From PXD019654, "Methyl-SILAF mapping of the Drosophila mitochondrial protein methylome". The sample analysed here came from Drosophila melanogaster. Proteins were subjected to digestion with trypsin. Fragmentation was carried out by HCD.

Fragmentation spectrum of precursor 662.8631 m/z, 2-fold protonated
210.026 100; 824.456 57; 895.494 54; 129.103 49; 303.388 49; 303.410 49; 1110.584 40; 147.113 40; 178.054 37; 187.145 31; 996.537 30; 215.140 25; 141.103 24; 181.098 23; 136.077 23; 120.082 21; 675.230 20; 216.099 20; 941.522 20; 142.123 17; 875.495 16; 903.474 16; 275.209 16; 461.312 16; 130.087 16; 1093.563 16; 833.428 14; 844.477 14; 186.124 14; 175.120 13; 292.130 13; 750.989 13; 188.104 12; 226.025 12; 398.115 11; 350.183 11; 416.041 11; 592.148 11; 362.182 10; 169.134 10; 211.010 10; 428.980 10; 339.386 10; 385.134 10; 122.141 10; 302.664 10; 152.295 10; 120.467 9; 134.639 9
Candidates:
* LTNTAYAQ(deam)SVKK - fairly high
PTMs: deamidation on Q8 | Formula: C58H97N15O20 | Theoretical neutral mass: 1323.7034 Da | Bond coverage: 7 of 11 | Protein: Large ribosomal subunit protein mL46 (mRpL46, Q9W086) | Observed mass: 1323.712 Da | Order taken from the database: L1-T2, Y6-Q8, S9-V10
Ion assignments: 129.103 is y1-H2O | 130.087 is y1-NH3 | 136.077 is Imm-Y | 147.113 is y1 | 187.145 is a2 | 215.140 is b2 | 275.209 is y2 | 461.312 is y4 | 824.456 is y7 | 895.494 is y8 | 996.537 is y9 | 1093.563 is y10-NH3 | 1110.584 is y10